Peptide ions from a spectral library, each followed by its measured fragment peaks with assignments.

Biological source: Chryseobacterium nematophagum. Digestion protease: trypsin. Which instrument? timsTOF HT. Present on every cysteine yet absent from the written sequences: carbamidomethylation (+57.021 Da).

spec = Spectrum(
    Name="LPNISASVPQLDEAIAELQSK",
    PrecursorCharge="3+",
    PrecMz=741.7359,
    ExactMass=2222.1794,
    peak_list={325.19: (8, "b3"), 339.17: 5, 344.19: (6, "y3-H2O"), 358.16: (6, "int. LDE"), 362.20: (5, "y3"), 412.22: (5, "int. PNIS"), 423.22: 5, 429.20: (5, "int. LDEA"), 437.21: 5, 438.27: (9, "b4"), 440.25: 4, 454.23: (27, "int. PQLD"), 475.29: (25, "y4"), 489.15: 5, 525.31: (4, "b5"), 536.31: 9, 539.23: 7, 551.28: 6, 565.25: 6, 570.29: (4, "int. PNISAS"), 578.34: 5, 583.27: (23, "int. PQLDE"), 596.34: (8, "b6"), 604.33: (32, "y5"), 606.37: 7, 651.35: 8, 651.35: 9, 652.21: 4, 654.31: (19, "int. PQLDEA"), 654.33: 8, 665.36: (12, "b7-H2O"), 669.36: 7, 675.37: (100, "y6"), 682.86: 10, 683.37: (30, "b7"), 720.43: 27, 721.38: (21, "y13(2+)"), 736.43: 12, 746.42: 9, 754.44: (8, "a8"), 764.43: (78, "b8-H2O"), 765.41: 10, 782.44: (97, "b8"), 788.45: (59, "y7"), 833.51: 16, 859.49: (23, "y8"), 859.50: 6, 970.53: (4, "y9-H2O"), 988.53: (26, "y9"), 989.52: 8, 996.58: 14, 1007.56: (41, "b10"), 1103.56: (41, "y10"), 1110.56: 5, 1120.64: (19, "b11"), 1125.61: 13, 1216.64: (15, "y11"), 1236.66: 6, 1345.71: 4, 1406.72: 7, 1423.73: (14, "y13-H2O"), 1435.75: (19, "b14"), 1441.75: (40, "y13"), 1483.72: 18}
)
Match confidence: 0.99

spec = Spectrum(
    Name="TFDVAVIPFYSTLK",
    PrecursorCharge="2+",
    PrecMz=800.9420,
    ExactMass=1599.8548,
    peak_list={235.11: 5, 286.14: (5, "int. DVA"), 316.16: 22, 334.17: 4, 334.18: 4, 359.16: 5, 361.25: (9, "y3"), 364.15: (41, "b3"), 385.21: (3, "int. DVAV"), 403.20: 7, 421.20: 8, 421.21: 7, 435.18: 4, 435.22: (10, "a4"), 448.28: (4, "y4"), 463.22: (14, "b4"), 476.27: 14, 478.23: 4, 486.25: 4, 516.25: (13, "b5-H2O"), 534.26: (29, "b5"), 546.30: 4, 551.21: 8, 557.24: 4, 575.25: 5, 578.27: 6, 587.30: 5, 591.24: 5, 593.25: 7, 593.26: 7, 596.27: (4, "int. PFYST"), 605.32: 29, 605.33: (5, "a6"), 611.34: (6, "y5"), 615.32: (10, "b6-H2O"), 618.34: 9, 633.33: (19, "b6"), 647.34: 6, 664.30: 4, 684.36: 5, 709.36: (6, "int. PFYSTL"), 710.31: 3, 718.40: 28, 792.39: 5, 828.43: 10, 846.46: 30, 855.46: (91, "y7"), 884.37: 5, 968.55: (40, "y8"), 1009.52: 28, 1067.62: (30, "y9"), 1124.55: 16, 1138.65: (40, "y10"), 1181.57: 50, 1237.72: (8, "y11"), 1250.58: 6, 1268.60: 100, 1349.65: 8, 1352.75: (10, "y12"), 1367.67: 54, 1437.71: 4, 1454.71: 17, 1584.76: 9, 1601.77: 55}
)
Match confidence: 0.99